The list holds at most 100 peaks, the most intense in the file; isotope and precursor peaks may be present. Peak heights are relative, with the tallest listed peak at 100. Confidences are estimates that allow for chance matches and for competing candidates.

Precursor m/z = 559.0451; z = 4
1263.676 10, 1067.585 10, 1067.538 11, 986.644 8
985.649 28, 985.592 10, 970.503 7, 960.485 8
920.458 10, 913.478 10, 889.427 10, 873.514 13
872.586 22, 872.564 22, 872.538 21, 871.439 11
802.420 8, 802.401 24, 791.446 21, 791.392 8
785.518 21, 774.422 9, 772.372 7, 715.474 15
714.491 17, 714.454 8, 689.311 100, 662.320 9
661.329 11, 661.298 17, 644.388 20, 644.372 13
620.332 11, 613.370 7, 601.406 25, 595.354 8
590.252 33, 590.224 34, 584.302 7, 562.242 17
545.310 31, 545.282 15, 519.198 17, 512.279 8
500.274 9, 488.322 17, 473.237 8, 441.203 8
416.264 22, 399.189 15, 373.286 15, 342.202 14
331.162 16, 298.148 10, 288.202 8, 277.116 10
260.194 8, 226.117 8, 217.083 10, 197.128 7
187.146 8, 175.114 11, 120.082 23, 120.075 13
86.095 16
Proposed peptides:
#1 DTVTISGPQAPVFEFVEQLR, 0.90
Mods: none
Molecular formula: C101H157N25O32
Error: +3.9 ppm
Matched intensity: 21%
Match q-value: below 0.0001
Taxon: Homo sapiens
Annotation: y2 at 288.202 | y3 at 416.264 | y4 at 545.310 | y5 at 644.372 | y6 at 791.446 | y10 at 1263.676 | b2 at 217.083 | b10 at 970.503 | b11 at 1067.538 | y6-NH3 at 774.422 | b4-H2O at 399.189 | b5-H2O at 512.279 | imm(L/I) at 86.095 | imm(F) at 120.082

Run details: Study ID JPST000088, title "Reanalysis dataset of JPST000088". The sample originates from Homo sapiens. The protease here was trypsin. MS instrument: TripleTOF 5600.